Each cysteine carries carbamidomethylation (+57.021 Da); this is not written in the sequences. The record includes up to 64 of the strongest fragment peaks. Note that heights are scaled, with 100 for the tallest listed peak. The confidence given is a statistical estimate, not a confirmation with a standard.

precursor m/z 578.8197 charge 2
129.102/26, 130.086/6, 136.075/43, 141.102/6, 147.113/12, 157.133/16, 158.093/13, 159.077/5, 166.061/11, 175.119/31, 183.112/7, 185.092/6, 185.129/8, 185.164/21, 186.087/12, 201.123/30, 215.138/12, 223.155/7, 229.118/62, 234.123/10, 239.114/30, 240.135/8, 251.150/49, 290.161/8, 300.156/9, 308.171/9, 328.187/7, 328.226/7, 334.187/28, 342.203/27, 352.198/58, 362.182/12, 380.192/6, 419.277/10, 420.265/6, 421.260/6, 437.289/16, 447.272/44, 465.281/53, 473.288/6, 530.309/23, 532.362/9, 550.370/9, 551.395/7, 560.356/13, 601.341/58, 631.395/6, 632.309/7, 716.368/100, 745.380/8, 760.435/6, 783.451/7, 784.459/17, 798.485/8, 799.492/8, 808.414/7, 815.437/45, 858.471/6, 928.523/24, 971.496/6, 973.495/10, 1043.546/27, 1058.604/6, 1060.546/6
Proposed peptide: IDLVDAGQLGR
Conf.: 99%
Modified residues: none
Chemical formula: C49H85N15O17
Calculated monoisotopic mass: 1155.6248 Da
Error: +0.1 ppm
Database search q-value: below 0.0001
Precursor neutral mass: 1155.625 Da
Fragment matches: y7 = 716.368, b2 = 229.118, y6 = 601.341, y8 = 815.437, y1 = 175.119, a2 = 201.123, y10 = 1043.546, b3 = 342.203, y9 = 928.523, y5 = 530.309, y1-17 = 158.093, DLV internal = 328.187, y4 = 473.288
Looks chimeric with: AIDLIDEAAAR (2+, m/z 579.31): b2 = 185.129, b3 = 300.156, y7 = 745.380, y8 = 858.471, y9 = 973.495

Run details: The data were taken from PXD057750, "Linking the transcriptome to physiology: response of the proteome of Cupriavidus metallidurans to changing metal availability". The specimen is from Cupriavidus metallidurans CH34. Conditions of this sample: medium: Tris-buffered mineral salt medium with sodium gluconate. Digestion of the proteins employed trypsin. The instrument in this experiment was Orbitrap Exploris 480; ions were fragmented by HCD.